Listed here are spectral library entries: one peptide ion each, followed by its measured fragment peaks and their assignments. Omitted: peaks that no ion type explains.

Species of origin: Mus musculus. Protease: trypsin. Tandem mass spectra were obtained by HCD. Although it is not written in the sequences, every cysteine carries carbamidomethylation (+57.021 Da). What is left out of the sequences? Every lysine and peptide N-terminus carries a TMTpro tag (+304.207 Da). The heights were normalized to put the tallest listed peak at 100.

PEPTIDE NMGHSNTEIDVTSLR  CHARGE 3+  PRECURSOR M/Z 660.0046
158.093 ... 5 y1-NH3 | 175.119 ... 25 y1 | 202.082 ... 6 internal SN | 288.203 ... 4 y2 | 372.693 ... 40 b4²⁺ |
375.235 ... 5 y3 | 407.204 ... 15 b5-H2O²⁺ | 416.209 ... 31 b5²⁺ | 419.257 ... 22 b1 | 464.226 ... 19 b6-H2O²⁺ |
473.231 ... 19 b6²⁺ | 476.282 ... 16 y4 | 514.750 ... 22 b7-H2O²⁺ | 522.305 ... 5 a2 | 523.755 ... 18 b7²⁺ |
550.297 ... 15 b2 | 575.351 ... 56 y5 | 579.271 ... 13 b8-H2O²⁺ | 579.764 ... 4 b8-NH3²⁺ | 588.276 ... 31 b8²⁺ |
607.320 ... 100 b3 | 644.819 ... 9 b9²⁺ | 654.000 ... 27 precursor-H2O³⁺ | 677.342 ... 5 y12-H2O²⁺ | 686.347 ... 7 y12²⁺ |
690.378 ... 66 y6 | 693.330 ... 4 b10-H2O²⁺ | 693.821 ... 8 b10-NH3²⁺ | 702.331 ... 24 b10²⁺ | 716.384 ... 10 a4 |
744.380 ... 20 b4 | 803.462 ... 58 y7 | 831.408 ... 5 b5 | 914.494 ... 8 y8-H2O | 932.503 ... 47 y8 |
1015.540 ... 4 y9-H2O | 1033.553 ... 40 y9 | 1129.584 ... 5 y10-H2O | 1130.570 ... 11 y10-NH3 | 1147.594 ... 52 y10 |
1216.614 ... 8 y11-H2O | 1217.605 ... 10 y11-NH3 | 1234.629 ... 58 y11 | 1428.706 ... 5 y13
Probability: 99%

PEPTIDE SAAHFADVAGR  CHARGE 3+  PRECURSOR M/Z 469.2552
120.081 ... 19 imm. F | 158.093 ... 6 y1-NH3 | 175.119 ... 9 y1 | 181.108 ... 1 internal AH-CO | 191.118 ... 3 internal FA-CO |
209.104 ... 2 internal AH | 215.114 ... 4 y2-NH3 | 219.113 ... 2 internal FA | 232.141 ... 3 y2 | 257.140 ... 3 internal HF-CO |
285.135 ... 3 internal HF | 286.151 ... 4 y3-NH3 | 303.178 ... 6 y3 | 334.140 ... 4 internal FAD | 336.194 ... 39 b4²⁺ |
357.177 ... 1 internal ADVA | 392.247 ... 5 b1 | 402.246 ... 31 y4 | 409.728 ... 7 b5²⁺ | 435.289 ... 2 a2 |
436.723 ... 8 y8²⁺ | 445.247 ... 4 b6²⁺ | 445.273 ... 2 b2-H2O | 463.284 ... 20 b2 | 471.199 ... 1 internal HFAD |
500.246 ... 2 y5-NH3 | 502.760 ... 12 b7²⁺ | 506.326 ... 9 a3 | 517.273 ... 21 y5 | 534.321 ... 100 b3 |
588.310 ... 53 y6 | 643.386 ... 3 a4 | 671.380 ... 9 b4 | 718.351 ... 1 y7-NH3 | 735.378 ... 64 y7 |
872.438 ... 8 y8 | 943.476 ... 3 y9 | 1014.512 ... 2 y10
Probability: 99%

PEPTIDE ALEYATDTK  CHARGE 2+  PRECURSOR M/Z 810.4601
136.076 ... 93 imm. Y | 305.215 ... 44 cleaved tag | 348.257 ... 22 a1 | 376.252 ... 71 b1 | 420.241 ... 30 y5²⁺ |
451.321 ... 45 y1 | 489.336 ... 34 b2 | 552.368 ... 100 y2 | 618.378 ... 83 b3 | 667.396 ... 18 y3 |
768.443 ... 56 y4 | 781.441 ... 42 b4 | 801.458 ... 19 precursor-H2O²⁺ | 839.480 ... 42 y5 | 852.479 ... 37 b5 |
953.528 ... 18 b6 | 1002.541 ... 53 y6 | 1068.555 ... 83 b7 | 1131.591 ... 22 y7 | 1244.665 ... 43 y8
Probability: 99%

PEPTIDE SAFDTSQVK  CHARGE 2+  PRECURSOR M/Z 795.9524
305.214 ... 25 cleaved tag | 364.252 ... 6 a1 | 392.247 ... 40 b1 | 435.291 ... 6 a2 | 451.321 ... 88 y1 |
463.284 ... 23 b2 | 550.389 ... 40 y2 | 582.357 ... 8 a3 | 610.353 ... 28 b3 | 661.421 ... 6 y3-NH3 |
678.448 ... 18 y3 | 725.379 ... 100 b4 | 765.480 ... 34 y4 | 786.949 ... 37 precursor-H2O²⁺ | 798.433 ... 3 a5 |
826.427 ... 25 b5 | 848.516 ... 4 y5-H2O | 866.527 ... 76 y5 | 885.462 ... 5 a6 | 895.449 ... 11 b6-H2O |
913.460 ... 26 b6 | 981.554 ... 24 y6 | 1013.522 ... 12 a7 | 1023.508 ... 20 b7-H2O | 1041.518 ... 70 b7 |
1112.592 ... 9 a8 | 1128.623 ... 20 y7 | 1140.586 ... 73 b8 | 1199.664 ... 25 y8
Probability: 99%